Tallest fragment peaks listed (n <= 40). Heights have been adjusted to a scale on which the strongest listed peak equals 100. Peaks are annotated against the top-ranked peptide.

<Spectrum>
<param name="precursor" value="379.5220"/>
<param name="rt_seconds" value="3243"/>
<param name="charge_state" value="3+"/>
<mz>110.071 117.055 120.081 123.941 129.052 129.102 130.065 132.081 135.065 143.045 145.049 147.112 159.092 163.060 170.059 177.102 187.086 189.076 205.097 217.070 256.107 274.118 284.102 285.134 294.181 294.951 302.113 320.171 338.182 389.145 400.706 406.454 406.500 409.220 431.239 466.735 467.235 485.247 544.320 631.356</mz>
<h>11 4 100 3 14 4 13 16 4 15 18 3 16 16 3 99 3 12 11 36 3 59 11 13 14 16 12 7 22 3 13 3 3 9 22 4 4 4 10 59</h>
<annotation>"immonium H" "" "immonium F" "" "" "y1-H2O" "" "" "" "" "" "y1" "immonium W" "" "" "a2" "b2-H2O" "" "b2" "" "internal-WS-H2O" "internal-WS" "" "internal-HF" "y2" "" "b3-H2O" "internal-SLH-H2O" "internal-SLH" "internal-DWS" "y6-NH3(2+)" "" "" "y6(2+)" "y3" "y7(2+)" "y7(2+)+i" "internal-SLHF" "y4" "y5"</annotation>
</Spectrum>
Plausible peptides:
* GFDWSLHFK (99%)
Formula: C56H73N13O13
Monoisotopic mass: 1135.5451 Da
Precursor mass error: -0.8 ppm
Backbone bonds with an ion: 7 of 8
Measured neutral mass: 1135.544 Da

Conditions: Origin (species): Homo sapiens. The technique used to fragment the peptides was HCD.